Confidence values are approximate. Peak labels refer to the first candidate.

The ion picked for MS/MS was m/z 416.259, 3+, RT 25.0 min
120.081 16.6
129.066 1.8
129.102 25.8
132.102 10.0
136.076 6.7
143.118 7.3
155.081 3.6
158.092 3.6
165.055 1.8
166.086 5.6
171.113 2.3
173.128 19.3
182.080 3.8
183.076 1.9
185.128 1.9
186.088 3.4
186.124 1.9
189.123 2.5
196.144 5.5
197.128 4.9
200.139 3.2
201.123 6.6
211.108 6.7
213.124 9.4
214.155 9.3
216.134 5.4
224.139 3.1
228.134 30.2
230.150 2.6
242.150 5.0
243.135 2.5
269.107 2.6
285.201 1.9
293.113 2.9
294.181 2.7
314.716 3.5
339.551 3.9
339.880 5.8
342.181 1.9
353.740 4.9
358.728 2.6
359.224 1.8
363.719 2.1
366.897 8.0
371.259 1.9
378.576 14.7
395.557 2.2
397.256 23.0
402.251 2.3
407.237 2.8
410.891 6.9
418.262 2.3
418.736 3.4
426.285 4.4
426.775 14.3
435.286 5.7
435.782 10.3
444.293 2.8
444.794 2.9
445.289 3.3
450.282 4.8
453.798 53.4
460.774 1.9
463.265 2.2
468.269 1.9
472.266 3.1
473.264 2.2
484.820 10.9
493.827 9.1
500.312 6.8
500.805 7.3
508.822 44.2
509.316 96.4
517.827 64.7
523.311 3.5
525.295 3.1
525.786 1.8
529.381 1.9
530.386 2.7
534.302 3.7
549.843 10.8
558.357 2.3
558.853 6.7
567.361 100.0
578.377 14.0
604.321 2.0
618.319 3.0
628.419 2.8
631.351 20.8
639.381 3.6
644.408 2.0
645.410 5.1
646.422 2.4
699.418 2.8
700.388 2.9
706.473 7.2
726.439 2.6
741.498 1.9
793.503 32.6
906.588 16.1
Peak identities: 166.09: y1 +F, 294.18: y2 +K, 450.28: y3 +R, 578.38: y4 +K, 706.47: y5 +K, 353.74: y5^2, 793.50: y6 +S, 397.26: y6^2, 906.59: y7 +I, 453.80: y7^2, 517.83: y8^2 +Q, 567.36: y9^2 +V, 378.58: y9^3, 213.12: b2 +(+42.01)-AV, 444.79: y7-H2O^2, 445.29: y7-NH3^2, 508.82: y8-H2O^2, 509.32: y8-NH3^2, 558.36: y9-H2O^2, 558.85: y9-NH3^2, 185.13: a2, 173.13: IS-CO internal, 200.14: VQ-CO internal, 201.12: IS internal, 214.16: QI-CO internal, 216.13: SK internal, 228.13: VQ internal, 242.15: QI internal, 285.20: KR internal, 120.08: imm(F)
Proposed peptide: (+42.01)-AVQISKKRKF, probability 99%
Intensity explained: 65%
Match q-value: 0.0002
Protein match: Small ribosomal subunit protein uS3 (RPS3, P23396)
Position in protein: 2-11
Neutral mass: 1245.755 Da
Residues the ladder does not order: none

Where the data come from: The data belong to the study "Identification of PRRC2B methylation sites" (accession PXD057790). The biological material was derived from Homo sapiens. The sample: strain: HEK 293T; extract: chymotrypsin digest. Digestion protease: chymotrypsin. The peptide ions were fragmented by HCD; the mass spectrometer was Q Exactive.